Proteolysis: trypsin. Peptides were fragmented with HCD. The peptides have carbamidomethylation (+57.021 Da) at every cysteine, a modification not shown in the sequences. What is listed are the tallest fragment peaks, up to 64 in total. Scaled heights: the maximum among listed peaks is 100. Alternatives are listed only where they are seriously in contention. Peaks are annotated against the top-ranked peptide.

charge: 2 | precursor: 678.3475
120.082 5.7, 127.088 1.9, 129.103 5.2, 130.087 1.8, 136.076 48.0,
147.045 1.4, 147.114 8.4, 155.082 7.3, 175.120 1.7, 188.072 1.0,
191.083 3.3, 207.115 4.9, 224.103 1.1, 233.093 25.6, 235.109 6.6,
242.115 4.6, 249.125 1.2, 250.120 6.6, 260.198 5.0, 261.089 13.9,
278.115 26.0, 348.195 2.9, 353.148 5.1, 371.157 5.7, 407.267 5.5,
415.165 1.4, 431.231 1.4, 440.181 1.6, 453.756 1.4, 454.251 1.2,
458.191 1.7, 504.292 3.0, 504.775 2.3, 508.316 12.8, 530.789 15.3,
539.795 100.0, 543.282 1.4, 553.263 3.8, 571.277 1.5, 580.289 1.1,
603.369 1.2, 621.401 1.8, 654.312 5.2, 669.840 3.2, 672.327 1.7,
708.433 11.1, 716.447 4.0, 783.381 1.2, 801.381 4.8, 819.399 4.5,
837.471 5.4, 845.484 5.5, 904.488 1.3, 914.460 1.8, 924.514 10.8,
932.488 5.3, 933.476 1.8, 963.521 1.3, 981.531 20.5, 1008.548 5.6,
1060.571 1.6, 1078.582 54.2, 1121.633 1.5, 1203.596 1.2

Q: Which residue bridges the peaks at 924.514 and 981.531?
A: Observed difference: 57.017. Matching residue: glycine (G). Residue mass: 57.021.

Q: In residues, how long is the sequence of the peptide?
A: 12 residues.

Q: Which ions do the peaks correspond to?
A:
- 147.114: y1 +K
- 260.198: y2 +L
- 407.267: y3 +F
- 508.316: y4 +T
- 621.401: y5 +I
- 708.433: y6 +S
- 837.471: y7 +E
- 924.514: y8 +S
- 981.531: y9 +G
- 1078.582: y10 +P
- 539.795: y10 2+
- 278.115: b2 +YN
- 129.103: y1-H2O
- 130.087: y1-NH3
- 453.756: y8-H2O 2+
- 963.521: y9-H2O
- 1060.571: y10-H2O
- 530.789: y10-H2O 2+
- 261.089: b2-NH3
- 415.165: b4-NH3
- 250.120: a2
- 669.840: precursor-NH3 2+
- 127.088: internal PG-CO
- 155.082: internal PG
- 224.103: internal PGS-H2O
- 242.115: internal PGS
- 249.125: internal TF
- 371.157: internal PGSE
- 458.191: internal PGSES
- 571.277: internal PGSESI
- 120.082: Imm-F
- 136.076: Imm-Y

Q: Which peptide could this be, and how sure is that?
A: YNPGSESITFLK, probability 99%